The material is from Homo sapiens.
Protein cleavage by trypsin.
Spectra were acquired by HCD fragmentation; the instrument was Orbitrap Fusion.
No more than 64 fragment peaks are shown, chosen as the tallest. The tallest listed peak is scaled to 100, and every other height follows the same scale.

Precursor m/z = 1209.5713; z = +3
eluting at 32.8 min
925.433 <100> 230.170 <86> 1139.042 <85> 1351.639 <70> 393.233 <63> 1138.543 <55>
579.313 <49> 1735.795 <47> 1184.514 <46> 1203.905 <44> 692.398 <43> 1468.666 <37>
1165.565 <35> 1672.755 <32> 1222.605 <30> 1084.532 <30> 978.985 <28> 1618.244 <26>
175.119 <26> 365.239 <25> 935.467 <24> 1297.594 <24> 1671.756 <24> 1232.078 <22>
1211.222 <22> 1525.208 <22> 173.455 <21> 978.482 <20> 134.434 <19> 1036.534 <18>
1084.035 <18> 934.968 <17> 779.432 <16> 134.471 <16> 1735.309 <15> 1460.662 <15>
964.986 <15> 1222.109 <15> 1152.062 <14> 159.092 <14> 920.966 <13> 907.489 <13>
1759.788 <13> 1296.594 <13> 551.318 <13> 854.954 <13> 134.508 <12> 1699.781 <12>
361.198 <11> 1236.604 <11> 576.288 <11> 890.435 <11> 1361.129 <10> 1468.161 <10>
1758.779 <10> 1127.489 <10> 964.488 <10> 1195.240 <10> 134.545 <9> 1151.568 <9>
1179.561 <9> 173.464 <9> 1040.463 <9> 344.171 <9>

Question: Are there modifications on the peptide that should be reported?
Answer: Yes, the peptide has a TMT 6/10/11-plex tag on the N-terminus, a TMT 6/10/11-plex tag on K10 and carbamidomethylation on C11.

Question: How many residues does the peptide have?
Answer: The peptide has 25 residues.

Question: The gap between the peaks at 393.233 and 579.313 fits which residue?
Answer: A gap of 186.080 fits tryptophan (W), residue mass 186.079.

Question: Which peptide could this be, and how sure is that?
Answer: (+229.16)-YWLSQEEADK(+229.16)C(+57.02)SPNYLGSDWYNTWR
Confidence: 99%
Other possibilities: none close

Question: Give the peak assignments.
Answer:
175.119	y1
361.198	y2
576.288	y4
925.433	y6
1040.463	y7
1127.489	y8
1184.514	y9
1297.594	y10
1460.662	y11
1671.756	y13
1758.779	y14
1138.543	y16++
1468.161	y22++
393.233	b1
579.313	b2
692.398	b3
779.432	b4
907.489	b5
1036.534	b6
1165.565	b7
1236.604	b8
1351.639	b9
854.954	b10++
934.968	b11++
978.482	b12++
1084.035	b14++
1222.109	b16++
344.171	y2-NH3
365.239	a1
551.318	a2
1203.905	precursor-NH3+++
159.092	Imm-W
230.170	cleaved tag
935.467	b11++ 13C
978.985	b12++ 13C
1084.532	b14++ 13C
1139.042	y16++ 13C
1222.605	b16++ 13C
1672.755	y13 13C
1759.788	y14 13C